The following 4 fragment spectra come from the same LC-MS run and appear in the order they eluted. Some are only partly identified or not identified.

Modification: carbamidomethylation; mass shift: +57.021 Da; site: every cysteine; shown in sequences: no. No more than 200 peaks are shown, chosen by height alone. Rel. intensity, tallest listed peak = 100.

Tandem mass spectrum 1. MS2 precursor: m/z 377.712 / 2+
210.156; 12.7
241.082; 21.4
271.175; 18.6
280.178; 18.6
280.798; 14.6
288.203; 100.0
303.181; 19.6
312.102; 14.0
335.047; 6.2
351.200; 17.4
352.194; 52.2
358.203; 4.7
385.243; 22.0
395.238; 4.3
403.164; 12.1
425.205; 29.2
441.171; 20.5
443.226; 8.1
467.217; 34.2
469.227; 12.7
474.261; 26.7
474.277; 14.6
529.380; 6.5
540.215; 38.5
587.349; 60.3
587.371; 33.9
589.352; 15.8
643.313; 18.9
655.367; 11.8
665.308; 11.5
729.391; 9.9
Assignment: NSAPPIR
ID confidence: low
Peak labels:
288.20	y2
467.22	b5
271.18	y2-NH3

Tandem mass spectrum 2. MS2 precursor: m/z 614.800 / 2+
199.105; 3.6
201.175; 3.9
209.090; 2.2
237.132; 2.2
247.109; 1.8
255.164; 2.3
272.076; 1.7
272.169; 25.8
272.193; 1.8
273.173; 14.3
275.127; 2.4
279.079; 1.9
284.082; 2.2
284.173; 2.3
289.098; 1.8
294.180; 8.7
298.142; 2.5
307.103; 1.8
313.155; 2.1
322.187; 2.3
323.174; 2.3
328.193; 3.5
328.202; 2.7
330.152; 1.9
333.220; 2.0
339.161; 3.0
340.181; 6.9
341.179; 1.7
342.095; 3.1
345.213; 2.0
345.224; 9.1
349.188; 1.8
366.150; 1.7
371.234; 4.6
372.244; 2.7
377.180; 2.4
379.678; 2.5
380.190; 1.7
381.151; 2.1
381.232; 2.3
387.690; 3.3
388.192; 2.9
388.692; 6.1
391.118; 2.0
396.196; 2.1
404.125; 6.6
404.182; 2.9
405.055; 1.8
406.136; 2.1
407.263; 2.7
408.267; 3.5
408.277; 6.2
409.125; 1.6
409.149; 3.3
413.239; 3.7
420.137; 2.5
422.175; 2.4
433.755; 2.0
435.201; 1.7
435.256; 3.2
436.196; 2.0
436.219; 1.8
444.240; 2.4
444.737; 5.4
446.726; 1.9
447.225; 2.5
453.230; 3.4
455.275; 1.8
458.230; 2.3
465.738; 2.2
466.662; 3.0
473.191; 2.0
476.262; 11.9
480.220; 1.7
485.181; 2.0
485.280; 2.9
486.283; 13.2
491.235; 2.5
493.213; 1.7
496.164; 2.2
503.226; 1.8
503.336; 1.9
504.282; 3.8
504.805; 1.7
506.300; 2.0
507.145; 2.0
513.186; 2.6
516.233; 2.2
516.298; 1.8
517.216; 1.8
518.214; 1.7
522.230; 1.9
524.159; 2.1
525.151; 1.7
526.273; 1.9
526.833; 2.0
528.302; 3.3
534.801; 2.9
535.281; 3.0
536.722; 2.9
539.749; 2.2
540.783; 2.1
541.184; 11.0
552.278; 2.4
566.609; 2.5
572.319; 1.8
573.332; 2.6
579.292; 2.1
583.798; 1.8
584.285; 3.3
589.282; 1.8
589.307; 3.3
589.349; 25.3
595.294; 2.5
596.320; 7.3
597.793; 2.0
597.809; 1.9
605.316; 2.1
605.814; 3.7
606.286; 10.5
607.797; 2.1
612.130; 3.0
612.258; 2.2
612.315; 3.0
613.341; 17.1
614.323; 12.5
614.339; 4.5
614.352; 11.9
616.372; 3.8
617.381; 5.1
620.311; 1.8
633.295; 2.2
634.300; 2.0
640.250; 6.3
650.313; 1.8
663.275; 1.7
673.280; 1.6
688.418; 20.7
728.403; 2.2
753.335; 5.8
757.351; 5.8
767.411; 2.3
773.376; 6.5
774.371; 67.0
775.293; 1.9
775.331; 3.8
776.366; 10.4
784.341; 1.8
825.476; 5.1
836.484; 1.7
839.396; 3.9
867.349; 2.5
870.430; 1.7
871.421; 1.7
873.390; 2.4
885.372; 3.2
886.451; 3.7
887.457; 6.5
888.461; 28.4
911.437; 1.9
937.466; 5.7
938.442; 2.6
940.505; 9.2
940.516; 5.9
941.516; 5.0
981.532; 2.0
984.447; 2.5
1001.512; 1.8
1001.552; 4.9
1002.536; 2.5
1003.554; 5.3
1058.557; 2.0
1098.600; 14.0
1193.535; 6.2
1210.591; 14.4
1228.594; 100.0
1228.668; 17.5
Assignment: CQDHVLMLGR
ID confidence: high
Protein match: Hypoxia transcriptional regulator FixK (fixK, A0A0H3C6K6) | Protein positions: 129-138 | Protein's organism: Caulobacter vibrioides | Order not shown by the fragments: C1-Q2, L8-R10
Peak labels:
345.22	y3
476.26	y4
589.35	y5
688.42	y6
825.48	y7
413.24	y7 2+
940.51	y8
289.10	b2
404.13	b3
541.18	b4
640.25	b5
753.34	b6
328.20	y3-NH3
572.32	y5-NH3
526.27	y9-NH3 2+
524.16	b4-NH3
867.35	b7-NH3
513.19	a4
612.26	a5
606.29	parent-NH3 2+
1228.59	parent
941.52	y8 iso1
Likely interfering peptide: EPIICQNVPR [z=2] - y2 272.17, y4 485.28, y5 613.34, y6 773.38, y7 886.45

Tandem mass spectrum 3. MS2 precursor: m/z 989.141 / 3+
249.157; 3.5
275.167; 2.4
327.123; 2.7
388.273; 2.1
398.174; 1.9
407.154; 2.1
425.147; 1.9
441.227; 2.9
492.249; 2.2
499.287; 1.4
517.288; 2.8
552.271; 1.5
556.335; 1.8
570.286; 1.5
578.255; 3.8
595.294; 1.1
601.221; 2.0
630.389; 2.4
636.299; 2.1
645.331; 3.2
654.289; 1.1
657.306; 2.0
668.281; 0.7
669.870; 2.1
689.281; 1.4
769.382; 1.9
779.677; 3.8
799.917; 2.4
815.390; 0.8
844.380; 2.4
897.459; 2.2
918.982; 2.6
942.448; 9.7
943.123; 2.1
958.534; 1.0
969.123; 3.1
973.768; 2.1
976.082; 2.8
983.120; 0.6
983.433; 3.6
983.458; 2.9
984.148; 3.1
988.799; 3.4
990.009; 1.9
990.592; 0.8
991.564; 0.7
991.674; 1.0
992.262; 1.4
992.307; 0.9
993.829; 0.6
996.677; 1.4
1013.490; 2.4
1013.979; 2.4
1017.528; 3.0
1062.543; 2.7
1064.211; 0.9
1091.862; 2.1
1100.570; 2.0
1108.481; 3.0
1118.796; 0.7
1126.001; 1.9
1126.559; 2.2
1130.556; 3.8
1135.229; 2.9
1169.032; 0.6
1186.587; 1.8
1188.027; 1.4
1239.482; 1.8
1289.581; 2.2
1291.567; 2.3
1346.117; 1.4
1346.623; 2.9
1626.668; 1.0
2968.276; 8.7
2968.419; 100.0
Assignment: WIDYQHVSPDQEMEHIQQAIEIQK
ID confidence: fairly high
Protein match: Chitooligosaccharide deacetylase (CCNA_02688, A0A0H3CB99) | Protein positions: 128-151 | Protein's organism: Caulobacter vibrioides | Order not shown by the fragments: W1-Y4, H6-V7, S8-A19, Q23-K24
Peak labels:
275.17	y2
517.29	y4
630.39	y5
1130.56	y19 2+
578.26	b4
942.45	b7
1289.58	b21 2+
1346.12	b22 2+
499.29	y4-H2O
689.28	b5-NH3
983.12	parent-H2O 3+
983.46	parent-NH3 3+
1346.62	b22 2+ iso1

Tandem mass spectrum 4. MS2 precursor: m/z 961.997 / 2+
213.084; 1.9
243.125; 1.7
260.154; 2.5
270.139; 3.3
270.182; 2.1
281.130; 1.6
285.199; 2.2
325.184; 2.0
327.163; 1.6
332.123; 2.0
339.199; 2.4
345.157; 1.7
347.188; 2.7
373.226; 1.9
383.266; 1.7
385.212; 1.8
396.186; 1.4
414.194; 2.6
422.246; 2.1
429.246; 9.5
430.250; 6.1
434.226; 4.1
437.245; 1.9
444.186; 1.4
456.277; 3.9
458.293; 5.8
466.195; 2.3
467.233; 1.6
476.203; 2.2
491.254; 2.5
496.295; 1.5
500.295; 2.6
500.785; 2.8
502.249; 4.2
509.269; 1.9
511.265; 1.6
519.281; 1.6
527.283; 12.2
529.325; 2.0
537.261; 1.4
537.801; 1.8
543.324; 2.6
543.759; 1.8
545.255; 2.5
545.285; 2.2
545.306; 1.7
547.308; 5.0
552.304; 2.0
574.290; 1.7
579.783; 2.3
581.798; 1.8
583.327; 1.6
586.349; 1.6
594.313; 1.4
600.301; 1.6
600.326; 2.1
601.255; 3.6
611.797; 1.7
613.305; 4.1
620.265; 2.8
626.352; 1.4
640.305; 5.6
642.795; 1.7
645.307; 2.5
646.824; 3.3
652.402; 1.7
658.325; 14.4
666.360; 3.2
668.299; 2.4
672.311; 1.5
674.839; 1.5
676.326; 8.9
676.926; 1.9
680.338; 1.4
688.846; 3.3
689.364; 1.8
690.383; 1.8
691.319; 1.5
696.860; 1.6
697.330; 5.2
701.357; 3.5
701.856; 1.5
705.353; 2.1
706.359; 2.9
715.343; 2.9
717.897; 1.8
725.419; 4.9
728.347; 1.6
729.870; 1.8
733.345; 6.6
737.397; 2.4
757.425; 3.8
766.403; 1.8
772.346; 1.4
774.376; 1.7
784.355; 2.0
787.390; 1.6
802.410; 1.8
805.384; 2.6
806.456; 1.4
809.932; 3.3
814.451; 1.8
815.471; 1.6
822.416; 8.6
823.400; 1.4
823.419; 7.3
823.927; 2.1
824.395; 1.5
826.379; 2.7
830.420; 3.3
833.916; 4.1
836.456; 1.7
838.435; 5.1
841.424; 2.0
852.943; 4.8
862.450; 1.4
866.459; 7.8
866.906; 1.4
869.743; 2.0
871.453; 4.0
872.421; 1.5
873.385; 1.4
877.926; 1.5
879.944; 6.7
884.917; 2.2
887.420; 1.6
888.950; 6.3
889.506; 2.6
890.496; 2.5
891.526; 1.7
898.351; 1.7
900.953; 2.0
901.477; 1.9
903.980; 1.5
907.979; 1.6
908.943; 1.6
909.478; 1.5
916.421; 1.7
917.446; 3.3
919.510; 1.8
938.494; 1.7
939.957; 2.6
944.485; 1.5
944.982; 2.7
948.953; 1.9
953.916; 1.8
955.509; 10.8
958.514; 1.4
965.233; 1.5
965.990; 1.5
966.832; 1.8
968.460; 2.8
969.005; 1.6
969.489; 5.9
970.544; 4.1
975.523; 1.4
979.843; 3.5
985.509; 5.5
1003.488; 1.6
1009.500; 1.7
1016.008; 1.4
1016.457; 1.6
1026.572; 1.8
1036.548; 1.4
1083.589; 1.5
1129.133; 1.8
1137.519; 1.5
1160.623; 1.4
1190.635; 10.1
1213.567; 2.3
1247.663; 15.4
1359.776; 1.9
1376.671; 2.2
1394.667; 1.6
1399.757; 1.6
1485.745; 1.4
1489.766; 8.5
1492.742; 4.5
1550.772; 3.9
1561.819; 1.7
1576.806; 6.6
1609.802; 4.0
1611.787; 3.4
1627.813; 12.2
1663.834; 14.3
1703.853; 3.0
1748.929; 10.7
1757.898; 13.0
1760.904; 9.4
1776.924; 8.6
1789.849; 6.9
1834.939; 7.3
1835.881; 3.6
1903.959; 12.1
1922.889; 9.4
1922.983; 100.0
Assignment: VGLSSTMGPGFKVDISSIGA
ID confidence: high
Protein match: Large ribosomal subunit protein uL1 (rplA, B8H0P3) | Protein positions: 210-229 | Protein's organism: Caulobacter vibrioides | Order not shown by the fragments: V1-L3, S4-T6, V13-D14, G19-A20
Peak labels:
347.19	y4
434.23	y5
547.31	y6
889.51	y9
1036.55	y10
1190.64	y12
1247.66	y13
270.18	b3
545.29	b6
676.33	b7
733.35	b8
830.42	b9
887.42	b10
581.80	b12 2+
1376.67	b14
688.85	b14 2+
1489.77	b15
1576.81	b16
1663.83	b17
1776.92	b18
888.95	b18 2+
339.20	b4-H2O
527.28	b6-H2O
658.33	b7-H2O
715.34	b8-H2O
680.34	b14-NH3 2+
823.40	b17-H2O 2+
879.94	b18-H2O 2+
908.94	b19-NH3 2+
802.41	a9
1748.93	a18
1922.98	parent
456.28	int(KVDI)

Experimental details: Sample organism: Caulobacter vibrioides NA1000. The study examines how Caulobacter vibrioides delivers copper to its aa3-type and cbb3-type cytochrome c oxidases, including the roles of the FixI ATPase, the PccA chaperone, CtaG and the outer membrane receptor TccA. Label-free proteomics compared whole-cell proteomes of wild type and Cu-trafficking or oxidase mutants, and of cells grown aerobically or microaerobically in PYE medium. Experimental condition: strain: NA1000; material: whole cells. The proteins had been digested by trypsin. These spectra were measured on timsTOF Pro.